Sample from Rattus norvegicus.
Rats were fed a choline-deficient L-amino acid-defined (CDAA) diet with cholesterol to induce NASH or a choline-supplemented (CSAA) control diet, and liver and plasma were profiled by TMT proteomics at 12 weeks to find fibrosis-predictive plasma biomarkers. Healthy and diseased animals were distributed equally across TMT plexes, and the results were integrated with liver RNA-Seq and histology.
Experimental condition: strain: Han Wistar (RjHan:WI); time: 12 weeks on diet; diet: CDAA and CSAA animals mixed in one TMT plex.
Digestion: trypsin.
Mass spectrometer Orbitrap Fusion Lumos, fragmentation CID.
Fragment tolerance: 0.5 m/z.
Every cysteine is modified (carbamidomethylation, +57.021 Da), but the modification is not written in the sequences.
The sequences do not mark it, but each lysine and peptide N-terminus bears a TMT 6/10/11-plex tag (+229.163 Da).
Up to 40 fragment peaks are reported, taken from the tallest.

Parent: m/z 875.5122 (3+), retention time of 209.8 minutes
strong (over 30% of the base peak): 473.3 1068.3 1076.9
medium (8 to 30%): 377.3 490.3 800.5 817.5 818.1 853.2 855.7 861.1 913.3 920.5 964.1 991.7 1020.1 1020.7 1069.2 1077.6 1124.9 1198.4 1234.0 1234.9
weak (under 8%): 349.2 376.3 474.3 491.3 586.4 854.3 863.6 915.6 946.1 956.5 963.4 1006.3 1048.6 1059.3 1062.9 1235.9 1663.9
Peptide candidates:
1) FLPGFEAPTYKDTLLPK - 0.99
PTMs: only the fixed ones | Molecular formula: C118[13C]12H201N22[15N]3O31 | Calculated mass: 2623.5234 Da | Precursor error: -3.3 ppm | Share of listed intensity explained: 68% | Bonds covered: 10 of 16 | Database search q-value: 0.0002 | Protein's organism: Rattus norvegicus | Observed mass: 2623.515 Da | Residues whose order the peaks leave open: P3-E6, P8-K11
Fragment annotation:
- 1068.3: y15^2
- 1076.9: b15^2
- 473.3: y2
- 490.3: b2
- 913.3: b12^2
- 853.2: y11^2
- 1124.9: y16^2
- 377.3: b1
- 817.5: y10^2
- 920.5: b6
- 991.7: b7
- 855.7: b11^2
- 800.5: y5
- 915.6: y6
- 586.4: y3
- 474.3: y2 iso1
- 491.3: b2 iso1
- 1059.3: y15-18^2
- 963.4: b13^2
- 376.3: y1
- 349.2: a1